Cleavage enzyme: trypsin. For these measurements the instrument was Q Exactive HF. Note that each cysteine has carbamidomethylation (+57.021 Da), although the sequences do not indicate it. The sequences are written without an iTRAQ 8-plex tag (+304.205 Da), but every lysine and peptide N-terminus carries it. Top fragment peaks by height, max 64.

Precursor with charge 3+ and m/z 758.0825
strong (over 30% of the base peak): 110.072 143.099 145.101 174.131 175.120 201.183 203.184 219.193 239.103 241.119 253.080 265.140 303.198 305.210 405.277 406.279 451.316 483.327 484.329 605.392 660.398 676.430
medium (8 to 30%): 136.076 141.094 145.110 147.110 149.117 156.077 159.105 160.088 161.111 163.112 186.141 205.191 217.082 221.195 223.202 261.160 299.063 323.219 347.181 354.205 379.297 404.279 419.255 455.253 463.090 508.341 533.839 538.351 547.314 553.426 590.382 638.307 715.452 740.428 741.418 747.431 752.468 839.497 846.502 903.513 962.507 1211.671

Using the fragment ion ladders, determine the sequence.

A neutral mass of 2271.226 Da follows from the precursor at m/z 758.0825 with charge 3+.

y series (read from the C-terminus; start 19.018, water plus a proton):
y1 451.316: +432.298 = K(+304.21)
y2 508.341: +57.025 = G
y3 605.392: +97.051 = P
y4 752.468: +147.076 = F
y5 839.497: +87.029 = S
The last y ion falls 1432.74 short of MH+, which corresponds to a gap that this step does not resolve

The b ions, taken from the N-terminus, build up from a proton (1.007):
b1 419.255: +418.248 = N with the terminal +304.21
b2 547.314: +128.059 = Q
b3 660.398: +113.084 = L/I
b4 747.431: +87.033 = S
b5 846.502: +99.071 = V
b6 903.513: +57.011 = G

b 903.513 plus y 839.497 differs from the neutral mass plus two protons by 530.23 = a gap that this step does not resolve

Reading, N- to C-terminus: NQLSVG<530.23>SFPGK (unresolved stretches are given as masses). Any L could be I.

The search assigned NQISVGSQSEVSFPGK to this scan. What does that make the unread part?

530.23: SQSEV, 530.234 by calculation
The peptide's calculated mass is 2271.232 Da.

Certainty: 0.99
Peaks accounted for: 451.316 [y1+]; 508.341 [y2+]; 605.392 [y3+]; 303.198 [y3++]; 752.468 [y4+]; 839.497 [y5+]; 419.255 [b1+]; 547.314 [b2+]; 660.398 [b3+]; 747.431 [b4+]; 846.502 [b5+]; 903.513 [b6+]; 305.210 [intact tag]